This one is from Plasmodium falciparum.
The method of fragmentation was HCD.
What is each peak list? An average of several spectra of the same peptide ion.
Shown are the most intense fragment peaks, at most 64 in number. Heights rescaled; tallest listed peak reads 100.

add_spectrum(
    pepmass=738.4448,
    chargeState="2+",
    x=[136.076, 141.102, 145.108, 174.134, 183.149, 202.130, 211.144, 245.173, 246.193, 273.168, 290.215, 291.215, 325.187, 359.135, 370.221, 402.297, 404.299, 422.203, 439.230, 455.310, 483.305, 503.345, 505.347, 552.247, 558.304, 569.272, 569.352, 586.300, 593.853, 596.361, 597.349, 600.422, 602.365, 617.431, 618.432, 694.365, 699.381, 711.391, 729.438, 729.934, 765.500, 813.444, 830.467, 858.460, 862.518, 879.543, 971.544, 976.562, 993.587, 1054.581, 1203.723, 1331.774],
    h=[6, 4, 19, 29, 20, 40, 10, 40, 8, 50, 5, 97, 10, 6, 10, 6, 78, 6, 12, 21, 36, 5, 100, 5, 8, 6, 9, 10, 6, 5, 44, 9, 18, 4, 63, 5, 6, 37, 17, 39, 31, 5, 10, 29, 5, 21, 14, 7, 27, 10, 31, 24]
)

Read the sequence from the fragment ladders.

Since the precursor at m/z 738.4448 has charge 2+, its neutral mass is 1474.875 Da.

Here is the y series, read from the C-terminus and starting from water plus a proton (19.018):
y1 291.215: +272.197 = K(+144.10)
y2 404.299: +113.084 = L/I
y3 505.347: +101.048 = T
y4 618.432: +113.085 = L/I
y5 765.500: +147.068 = F
y6 879.543: +114.043 = N
y7 993.587: +114.044 = N
y9 1203.723: +210.136 = perhaps L/I + P (order unknown)
Last y ion to whole peptide (MH+): 272.16 = perhaps Q, or A + G, after taking off the terminal +144.10 (order unknown)

Take a proton (1.007) as the start and read the b series from the N-terminus:
b1 202.130: +201.123 = G with the terminal +144.10
b2 273.168: +71.038 = A
b3 370.221: +97.053 = P
b4 483.305: +113.084 = L/I
b5 597.349: +114.044 = N
b6 711.391: +114.042 = N
b7 858.460: +147.069 = F
b8 971.544: +113.084 = L/I
MH+ - H2O - last b ion: 486.33 = a gap of unknown composition

The peptide comes out as (itraq4)-GAPLNNFLTLK(itraq4), calculated mass 1474.875 Da. Caveat: nothing in these steps tells L from I.

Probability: 99%
Peak identities: 145.108 is cleaved tag; 174.134 is a1; 183.149 is internal PL-CO; 202.130 is b1; 211.144 is internal PL; 245.173 is a2; 273.168 is b2; 291.215 is y1; 325.187 is internal PLN; 370.221 is b3; 404.299 is y2; 439.230 is internal PLNN; 455.310 is a4; 483.305 is b4; 505.347 is y3; 569.352 is a5; 586.300 is internal PLNNF; 593.853 is y9-NH3++; 597.349 is b5; 600.422 is y4-H2O; 602.365 is y9++; 618.432 is y4; 694.365 is b6-NH3; 699.381 is internal PLNNFL; 711.391 is b6; 729.438 is precursor-H2O++; 729.934 is precursor-NH3++; 765.500 is y5; 830.467 is a7; 858.460 is b7; 862.518 is y6-NH3; 879.543 is y6; 971.544 is b8; 976.562 is y7-NH3; 993.587 is y7; 1054.581 is b9-H2O; 1203.723 is y9